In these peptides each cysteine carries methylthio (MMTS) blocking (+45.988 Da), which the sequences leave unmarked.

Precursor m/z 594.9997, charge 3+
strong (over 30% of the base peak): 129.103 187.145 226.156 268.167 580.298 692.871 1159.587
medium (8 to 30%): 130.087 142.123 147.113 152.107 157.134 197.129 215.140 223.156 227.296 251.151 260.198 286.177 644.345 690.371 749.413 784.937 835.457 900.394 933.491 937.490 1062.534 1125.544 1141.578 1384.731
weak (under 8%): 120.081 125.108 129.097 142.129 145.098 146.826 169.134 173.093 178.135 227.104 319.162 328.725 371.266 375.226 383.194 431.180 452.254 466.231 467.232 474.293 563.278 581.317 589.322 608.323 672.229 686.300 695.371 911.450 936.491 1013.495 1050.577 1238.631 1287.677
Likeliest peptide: LTAIPKPEGSVTDVDLK
Reliability: 99%
Mods: none
Formula: C79H135N19O27
Precursor error: -0.1 ppm
Backbone bonds with an ion: 14 of 16
Protein's organism: Arabidopsis thaliana
Fragment annotation: 147.113 [y1], 260.198 [y2], 375.226 [y3], 474.293 [y4], 589.322 [y5], 690.371 [y6], 933.491 [y9], 1062.534 [y10], 1159.587 [y11], 580.298 [y11^2+], 1287.677 [y12], 644.345 [y12^2+], 1384.731 [y13], 692.871 [y13^2+], 749.413 [y14^2+], 784.937 [y15^2+], 835.457 [y16^2+], 215.140 [b2], 286.177 [b3], 129.103 [y1-18], 130.087 [y1-17], 1141.578 [y11-18], 197.129 [b2-18], 268.167 [b3-18], 187.145 [a2], 145.098 [internal TA-28], 173.093 [internal TA], 226.156 [internal PK], 227.104 [internal PE], 431.180 [internal TDVD], 452.254 [internal PKPE]

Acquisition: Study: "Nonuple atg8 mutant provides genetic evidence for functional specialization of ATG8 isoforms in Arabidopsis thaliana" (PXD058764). Source organism: Arabidopsis thaliana. Sample conditions: strain: Col-0; material: seedlings, 7-day-old; extract: streptavidin pull-down of biotinylated proteins, on-bead trypsin digest. The digesting enzyme was trypsin. Spectra from Orbitrap Exploris 480, fragmentation method HCD.